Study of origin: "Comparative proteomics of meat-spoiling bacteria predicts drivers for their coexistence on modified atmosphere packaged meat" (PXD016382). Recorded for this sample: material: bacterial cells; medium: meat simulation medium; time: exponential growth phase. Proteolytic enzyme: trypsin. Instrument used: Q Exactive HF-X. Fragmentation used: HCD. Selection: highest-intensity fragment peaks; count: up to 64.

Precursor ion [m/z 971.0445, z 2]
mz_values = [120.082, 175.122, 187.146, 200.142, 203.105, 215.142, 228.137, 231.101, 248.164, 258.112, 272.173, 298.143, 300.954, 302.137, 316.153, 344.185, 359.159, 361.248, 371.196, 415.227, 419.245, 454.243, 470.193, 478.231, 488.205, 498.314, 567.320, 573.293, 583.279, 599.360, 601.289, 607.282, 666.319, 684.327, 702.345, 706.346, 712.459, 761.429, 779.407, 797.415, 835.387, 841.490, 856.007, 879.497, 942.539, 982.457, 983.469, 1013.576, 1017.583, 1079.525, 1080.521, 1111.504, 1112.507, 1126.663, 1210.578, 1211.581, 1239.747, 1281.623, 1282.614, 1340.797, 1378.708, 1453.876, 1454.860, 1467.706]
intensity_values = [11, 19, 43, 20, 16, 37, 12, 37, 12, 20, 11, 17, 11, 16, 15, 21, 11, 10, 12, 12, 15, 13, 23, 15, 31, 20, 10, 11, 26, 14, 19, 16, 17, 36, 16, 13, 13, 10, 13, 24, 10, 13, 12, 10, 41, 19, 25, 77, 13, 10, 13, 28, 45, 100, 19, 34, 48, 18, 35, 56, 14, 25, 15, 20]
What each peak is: y2 +TK at 248.164; y3 +L at 361.248; y4 +H at 498.314; y5 +T at 599.360; y7 +EL at 841.490; y8 +T at 942.539; y9 +A at 1013.576; y10 +L at 1126.663; y11 +I at 1239.747; y12 +T at 1340.797; y13 +L at 1453.876; b2 +TE at 231.101; b3 +A at 302.137; b4 +G at 359.159; b5 +E at 488.205; b6 +L at 601.289; b7 +T at 702.345; b5-18 at 470.193; b6-18 at 583.279; b7-18 at 684.327; b8-18 at 797.415; a2 at 203.105; a6 at 573.293; EAG internal at 258.112; AGEL internal at 371.196; LATE internal at 415.227
Candidate: TEAGELTILATELTHLTK (prob. 99%)
Modifications: none
Elemental formula: C85H145N21O30
Matched intensity: 51%
Cleavages seen: 14 of 17
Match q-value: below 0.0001
Stretches of unproven order: T1-E2, E12-L13, T17-K18
Likely co-fragmented peptide: TLEEGQAVEFEVETSDR, charge 2, m/z 969.96; its peaks: y1 at 175.122; b2 at 215.142; b3 at 344.185; y4 at 478.231; y6 at 706.346; y7 at 835.387; y8 at 982.457; y9 at 1111.504; y10 at 1210.578